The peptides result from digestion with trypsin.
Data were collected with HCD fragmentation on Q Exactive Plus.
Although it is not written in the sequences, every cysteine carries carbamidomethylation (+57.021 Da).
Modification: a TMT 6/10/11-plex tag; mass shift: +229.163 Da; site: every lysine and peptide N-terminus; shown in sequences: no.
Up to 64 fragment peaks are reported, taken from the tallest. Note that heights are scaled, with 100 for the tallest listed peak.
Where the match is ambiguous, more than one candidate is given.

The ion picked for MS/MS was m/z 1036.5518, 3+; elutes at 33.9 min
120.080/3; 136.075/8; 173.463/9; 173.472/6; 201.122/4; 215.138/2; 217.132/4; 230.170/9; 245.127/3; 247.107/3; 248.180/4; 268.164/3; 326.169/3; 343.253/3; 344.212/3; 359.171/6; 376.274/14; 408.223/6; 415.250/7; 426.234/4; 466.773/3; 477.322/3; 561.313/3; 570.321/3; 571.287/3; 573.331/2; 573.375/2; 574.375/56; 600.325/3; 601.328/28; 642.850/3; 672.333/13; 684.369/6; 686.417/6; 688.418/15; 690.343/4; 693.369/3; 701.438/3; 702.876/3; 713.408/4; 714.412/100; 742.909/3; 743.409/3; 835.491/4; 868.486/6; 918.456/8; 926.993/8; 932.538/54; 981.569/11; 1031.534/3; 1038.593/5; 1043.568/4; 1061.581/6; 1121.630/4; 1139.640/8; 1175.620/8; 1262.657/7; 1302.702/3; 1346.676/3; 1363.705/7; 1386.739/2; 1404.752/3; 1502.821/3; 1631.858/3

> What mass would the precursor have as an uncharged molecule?
3106.634 Da, found by subtracting 1.00728 from the m/z and multiplying the difference by 3.

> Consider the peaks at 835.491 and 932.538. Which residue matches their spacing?
Subtraction gives 97.047, which matches the residue mass of proline (P) (97.053).

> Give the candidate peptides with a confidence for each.
NAWIPGLGTYTVELTSNEPFNPTK
P(correct): 99%

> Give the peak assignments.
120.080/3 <imm. F>; 136.075/8 <imm. Y>; 173.463/9 <none>; 173.472/6 <none>; 201.122/4 <internal TV>; 215.138/2 <internal LT>; 217.132/4 <internal PF-CO>; 230.170/9 <intact tag>; 245.127/3 <internal PF>; 247.107/3 <none>; 248.180/4 <none>; 268.164/3 <internal IPG>; 326.169/3 <none>; 343.253/3 <none>; 344.212/3 <b1>; 359.171/6 <internal PFN>; 376.274/14 <y1>; 408.223/6 <none>; 415.250/7 <b2>; 426.234/4 <internal PGLGT>; 466.773/3 <y6^2+>; 477.322/3 <y2>; 561.313/3 <none>; 570.321/3 <none>; 571.287/3 <none>; 573.331/2 <a3>; 573.375/2 <none>; 574.375/56 <y3>; 600.325/3 <none>; 601.328/28 <b3>; 642.850/3 <none>; 672.333/13 <none>; 684.369/6 <none>; 686.417/6 <a4>; 688.418/15 <y4>; 690.343/4 <none>; 693.369/3 <none>; 701.438/3 <none>; 702.876/3 <none>; 713.408/4 <none>; 714.412/100 <b4>; 742.909/3 <none>; 743.409/3 <none>; 835.491/4 <y5>; 868.486/6 <b6>; 918.456/8 <none>; 926.993/8 <none>; 932.538/54 <y6>; 981.569/11 <b7>; 1031.534/3 <none>; 1038.593/5 <b8>; 1043.568/4 <y7-H2O>; 1061.581/6 <y7>; 1121.630/4 <b9-H2O>; 1139.640/8 <b9>; 1175.620/8 <y8>; 1262.657/7 <y9>; 1302.702/3 <b10>; 1346.676/3 <y10-NH3>; 1363.705/7 <y10>; 1386.739/2 <none>; 1404.752/3 <none>; 1502.821/3 <b12>; 1631.858/3 <b13>

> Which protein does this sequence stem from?
P-type Na(+) transporter (CTHT_0049790, G0SBC9, Chaetomium thermophilum), residues 399 to 422.

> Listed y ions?
y1, y2, y3, y4, y5, y6, y7, y8, y9 and y10.

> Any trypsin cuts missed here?
Zero.